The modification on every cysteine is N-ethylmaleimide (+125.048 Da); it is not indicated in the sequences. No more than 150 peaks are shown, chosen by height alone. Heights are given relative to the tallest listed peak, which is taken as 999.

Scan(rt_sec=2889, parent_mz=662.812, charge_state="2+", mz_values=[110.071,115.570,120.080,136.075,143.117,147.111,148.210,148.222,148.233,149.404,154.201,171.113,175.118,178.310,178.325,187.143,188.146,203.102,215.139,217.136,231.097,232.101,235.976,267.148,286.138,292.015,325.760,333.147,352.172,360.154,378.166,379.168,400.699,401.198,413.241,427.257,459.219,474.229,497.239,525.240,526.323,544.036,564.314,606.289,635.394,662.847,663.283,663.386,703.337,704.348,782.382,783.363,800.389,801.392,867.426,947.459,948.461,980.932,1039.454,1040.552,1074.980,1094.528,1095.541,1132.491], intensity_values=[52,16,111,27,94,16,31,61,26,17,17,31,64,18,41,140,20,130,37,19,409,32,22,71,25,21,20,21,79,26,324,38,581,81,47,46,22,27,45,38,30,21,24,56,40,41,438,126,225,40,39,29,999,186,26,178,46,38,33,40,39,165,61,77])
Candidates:
1. TEFFPPGSEASR [0.99]
Mods: none | Elemental formula: C59H85N15O20 | Calculated monoisotopic mass: 1323.6095 Da | Cleavages seen: 6 of 11 | Stretches of unproven order: T1-E2, G7-S11
Assigned peaks: 120.080 [imm. F], 175.118 [y1+], 203.102 [a2+], 231.097 [b2+], 232.101 [b2+ iso1], 352.172 [y7++], 360.154 [b3-H2O+], 378.166 [b3+], 379.168 [b3+ iso1], 400.699 [y8++], 401.198 [y8++ iso1], 474.229 [y9++], 606.289 [y6+], 703.337 [y7+], 782.382 [y8-H2O+], 783.363 [y8-NH3+], 800.389 [y8+], 801.392 [y8+ iso1], 947.459 [y9+], 948.461 [y9+ iso1], 1094.528 [y10+], 1132.491 [b11-H2O+]

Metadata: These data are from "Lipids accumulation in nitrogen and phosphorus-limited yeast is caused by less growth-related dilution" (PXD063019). The study covers Yarrowia lipolytica and Rhodotorula toruloides. Proteins were proteolysed with trypsin. Fragmentation used: HCD.